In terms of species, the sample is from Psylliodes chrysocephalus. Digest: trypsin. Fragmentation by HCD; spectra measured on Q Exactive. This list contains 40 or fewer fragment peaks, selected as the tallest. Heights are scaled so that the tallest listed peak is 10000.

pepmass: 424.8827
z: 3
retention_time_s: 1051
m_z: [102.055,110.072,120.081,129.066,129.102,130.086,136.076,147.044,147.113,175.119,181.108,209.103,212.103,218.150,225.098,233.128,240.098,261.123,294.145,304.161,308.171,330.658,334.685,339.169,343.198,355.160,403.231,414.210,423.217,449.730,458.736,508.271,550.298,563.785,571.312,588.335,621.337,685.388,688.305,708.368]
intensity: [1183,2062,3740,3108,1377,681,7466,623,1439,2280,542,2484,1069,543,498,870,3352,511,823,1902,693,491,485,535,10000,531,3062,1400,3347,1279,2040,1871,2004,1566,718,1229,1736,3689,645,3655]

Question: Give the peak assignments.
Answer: 102.055 (a1) | 110.072 (imm H) | 120.081 (imm F) | 175.119 (y1) | 181.108 (int(AH-CO)) | 209.103 (int(AH)) | 225.098 (int(HS)) | 240.098 (b2-H2O) | 304.161 (y2) | 308.171 (int(VAH)) | 339.169 (b3-H2O) | 403.231 (y3) | 414.210 (y7-H2O(2+)) | 423.217 (y7(2+)) | 449.730 (y8-H2O(2+)) | 458.736 (y8(2+)) | 508.271 (y9(2+)) | 550.298 (y4) | 563.785 (y10-NH3(2+)) | 621.337 (y5) | 708.368 (y6)

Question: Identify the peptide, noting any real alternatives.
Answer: {"EQVAHSAFVER": 0.99}

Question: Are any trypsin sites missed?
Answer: Missed sites: 0.

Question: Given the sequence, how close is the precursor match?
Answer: m/z calculated: 424.8826. Resulting error: +0.3 ppm.

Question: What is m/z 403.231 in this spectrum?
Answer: The peak at m/z 403.231 is assigned to y3, which represents the last 3 residues (VER), charge 1+.

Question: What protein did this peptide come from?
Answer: Heat shock protein 83 (PSYICH_LOCUS6108, A0A9P0GD21), residues 487 to 497.